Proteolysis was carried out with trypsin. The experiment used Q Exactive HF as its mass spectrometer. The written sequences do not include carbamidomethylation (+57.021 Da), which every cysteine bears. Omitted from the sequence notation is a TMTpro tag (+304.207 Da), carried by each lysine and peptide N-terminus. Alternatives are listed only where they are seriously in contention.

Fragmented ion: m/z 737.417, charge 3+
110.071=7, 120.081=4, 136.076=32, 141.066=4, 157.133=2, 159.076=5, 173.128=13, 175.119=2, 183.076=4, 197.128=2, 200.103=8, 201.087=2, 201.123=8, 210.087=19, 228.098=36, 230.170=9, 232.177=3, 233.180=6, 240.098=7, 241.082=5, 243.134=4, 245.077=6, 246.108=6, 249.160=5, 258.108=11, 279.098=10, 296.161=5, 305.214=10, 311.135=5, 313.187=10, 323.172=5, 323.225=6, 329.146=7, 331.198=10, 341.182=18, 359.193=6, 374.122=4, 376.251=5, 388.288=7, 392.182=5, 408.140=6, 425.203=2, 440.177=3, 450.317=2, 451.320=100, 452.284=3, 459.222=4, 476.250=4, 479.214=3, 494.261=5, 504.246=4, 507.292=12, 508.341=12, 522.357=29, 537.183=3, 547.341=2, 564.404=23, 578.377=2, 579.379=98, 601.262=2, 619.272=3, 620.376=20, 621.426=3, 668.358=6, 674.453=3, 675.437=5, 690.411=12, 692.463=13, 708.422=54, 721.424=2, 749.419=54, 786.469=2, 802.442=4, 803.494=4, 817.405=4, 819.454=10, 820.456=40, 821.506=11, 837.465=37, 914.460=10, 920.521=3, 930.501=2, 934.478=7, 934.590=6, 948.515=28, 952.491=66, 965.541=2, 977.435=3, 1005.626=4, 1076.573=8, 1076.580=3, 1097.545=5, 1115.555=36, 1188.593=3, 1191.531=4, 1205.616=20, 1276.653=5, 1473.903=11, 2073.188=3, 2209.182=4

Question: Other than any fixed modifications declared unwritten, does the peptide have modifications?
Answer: The answer is no.

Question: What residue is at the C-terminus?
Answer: K, lysine.

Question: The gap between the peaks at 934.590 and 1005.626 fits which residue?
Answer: Spacing 71.036 -> alanine (A), residue mass 71.037.

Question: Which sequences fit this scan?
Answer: AMLEAQQEALEQLK
Probability correct: 0.99

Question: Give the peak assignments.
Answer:
  305.214 tag ion
  311.135 int. EAQ-H2O
  329.146 int. EAQ
  376.251 b1
  451.320 y1
  507.292 b2
  564.404 y2
  620.376 b3
  674.453 y3-H2O
  675.437 y3-NH3
  692.463 y3
  721.424 a4
  749.419 b4
  802.442 b5-H2O
  803.494 y4-H2O
  820.456 b5
  821.506 y4
  920.521 a6
  930.501 b6-H2O
  934.590 y5
  948.515 b6
  1005.626 y6
  1076.573 b7
  1188.593 b8-NH3
  1205.616 b8
  1276.653 b9

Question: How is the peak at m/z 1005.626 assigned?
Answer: The peak at m/z 1005.626 comes from y6, that is, the last 6 residues (ALEQLK), charge 1+.

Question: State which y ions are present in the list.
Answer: y1, y2, y3, y4, y5 and y6.

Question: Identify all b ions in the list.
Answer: b1, b2, b3, b4, b5, b6, b7, b8 and b9.

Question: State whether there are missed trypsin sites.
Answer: Count: 0.